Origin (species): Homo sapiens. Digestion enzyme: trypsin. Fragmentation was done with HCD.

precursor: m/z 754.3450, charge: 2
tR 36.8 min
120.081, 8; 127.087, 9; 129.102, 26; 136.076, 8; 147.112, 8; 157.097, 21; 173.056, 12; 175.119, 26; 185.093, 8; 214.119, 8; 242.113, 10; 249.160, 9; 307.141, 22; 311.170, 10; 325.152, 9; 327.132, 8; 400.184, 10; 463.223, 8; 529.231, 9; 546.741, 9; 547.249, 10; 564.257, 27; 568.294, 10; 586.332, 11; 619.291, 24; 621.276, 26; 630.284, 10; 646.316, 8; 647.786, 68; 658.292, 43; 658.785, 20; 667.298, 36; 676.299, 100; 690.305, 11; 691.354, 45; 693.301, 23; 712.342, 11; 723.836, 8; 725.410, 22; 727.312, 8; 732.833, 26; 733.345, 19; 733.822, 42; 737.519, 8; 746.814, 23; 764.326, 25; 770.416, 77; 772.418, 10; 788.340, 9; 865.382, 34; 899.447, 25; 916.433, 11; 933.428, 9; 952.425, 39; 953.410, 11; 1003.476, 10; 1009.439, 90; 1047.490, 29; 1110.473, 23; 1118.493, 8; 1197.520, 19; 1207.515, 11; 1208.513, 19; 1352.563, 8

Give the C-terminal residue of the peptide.
Arginine (R).

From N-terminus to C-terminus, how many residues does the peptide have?
Residues: 14.

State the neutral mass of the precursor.
1506.675 Da, the result of (m/z minus 1.00728) times 2.

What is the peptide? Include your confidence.
[Carbamyl]-LGPSTGSTAETQC[Carbamidomethyl]R 99%

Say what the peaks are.
175.119 (y1 +R) | 564.257 (y4 +TQC[Carbamidomethyl]) | 693.301 (y5 +E) | 764.326 (y6 +A) | 865.382 (y7 +T) | 952.425 (y8 +S) | 1009.439 (y9 +G) | 1110.473 (y10 +T) | 1197.520 (y11 +S) | 647.786 (y12 2+ +P) | 676.299 (y13 2+ +G) | 157.097 (b1 +[Carbamyl]-L) | 214.119 (b2 +G) | 311.170 (b3 +P) | 546.741 (y10-H2O 2+) | 667.298 (y13-H2O 2+) | 129.102 (a1) | 185.093 (internal PS) | 242.113 (internal GPS)